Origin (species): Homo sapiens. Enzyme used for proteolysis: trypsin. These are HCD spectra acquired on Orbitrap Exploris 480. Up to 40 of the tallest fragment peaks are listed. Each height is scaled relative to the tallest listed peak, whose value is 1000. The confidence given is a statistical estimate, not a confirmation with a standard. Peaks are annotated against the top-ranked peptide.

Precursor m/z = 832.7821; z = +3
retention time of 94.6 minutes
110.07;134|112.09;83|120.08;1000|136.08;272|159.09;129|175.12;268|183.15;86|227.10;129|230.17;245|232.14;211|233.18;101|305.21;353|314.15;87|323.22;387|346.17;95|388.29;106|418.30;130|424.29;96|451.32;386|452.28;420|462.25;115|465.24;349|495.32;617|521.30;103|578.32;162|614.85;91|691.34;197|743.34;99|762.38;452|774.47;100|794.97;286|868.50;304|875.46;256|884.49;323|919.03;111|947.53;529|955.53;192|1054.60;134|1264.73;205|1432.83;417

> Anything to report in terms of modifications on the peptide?
Yes, this peptide has a TMTpro tag on the N-terminus and trioxidation on C2.

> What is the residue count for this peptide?
A total of 20 residues.

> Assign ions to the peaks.
175.12: y1; 884.49: y8; 955.53: y9; 1054.60: y10; 1264.73: y12; 1432.83: y14; 794.97: y15²⁺; 868.50: y16²⁺; 919.03: y17²⁺; 947.53: y18²⁺; 452.28: b1; 743.34: b4-H2O; 424.29: a1; 462.25: GTFR internal; 112.09: immonium R-NH3; 120.08: immonium F; 305.21: whole tag

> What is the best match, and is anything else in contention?
(tmtpro)-FC(triox)GTFRPAPLVAPGNQVTLR (prob. 90%)

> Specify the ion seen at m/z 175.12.
m/z 175.12 = y1; the last residue (R), charge 1+.

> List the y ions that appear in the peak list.
y1, y8, y9, y10, y12, y14, y15, y16, y17 and y18.